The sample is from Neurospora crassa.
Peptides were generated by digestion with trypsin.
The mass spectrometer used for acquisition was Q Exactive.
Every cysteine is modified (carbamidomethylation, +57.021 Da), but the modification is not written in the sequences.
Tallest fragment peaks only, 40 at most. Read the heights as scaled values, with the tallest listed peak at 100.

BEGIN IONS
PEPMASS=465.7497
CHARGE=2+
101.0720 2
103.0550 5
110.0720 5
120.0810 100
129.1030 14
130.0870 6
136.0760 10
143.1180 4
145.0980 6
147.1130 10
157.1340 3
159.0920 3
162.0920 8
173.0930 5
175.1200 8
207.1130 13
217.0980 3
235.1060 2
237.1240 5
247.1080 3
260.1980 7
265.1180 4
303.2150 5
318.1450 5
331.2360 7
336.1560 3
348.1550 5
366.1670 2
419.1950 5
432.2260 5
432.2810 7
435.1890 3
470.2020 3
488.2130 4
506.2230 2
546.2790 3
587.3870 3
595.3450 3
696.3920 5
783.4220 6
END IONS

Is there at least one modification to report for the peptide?
No, there is none to report.

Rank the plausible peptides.
FSTYTALK, confident

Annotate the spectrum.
[(120.0810, "imm(F)"), (129.1030, "y1-H2O"), (207.1130, "a2"), (147.1130, "y1"), (136.0760, "imm(Y)"), (260.1980, "y2"), (331.2360, "y3"), (432.2810, "y4"), (130.0870, "y1-NH3"), (783.4220, "y7"), (145.0980, "int TA-CO"), (237.1240, "int TY-CO"), (318.1450, "b3-H2O"), (696.3920, "y6"), (173.0930, "int TA"), (348.1550, "int TYT-H2O"), (265.1180, "int TY"), (247.1080, "int TY-H2O"), (595.3450, "y5"), (336.1560, "b3"), (217.0980, "b2-H2O"), (235.1060, "b2"), (366.1670, "int TYT")]

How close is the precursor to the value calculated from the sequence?
Calculation gives m/z 465.7502, hence an error of -1.1 ppm.

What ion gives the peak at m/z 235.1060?
The signal at m/z 235.1060 is annotated b2: the first 2 residues (FS), charge 1+.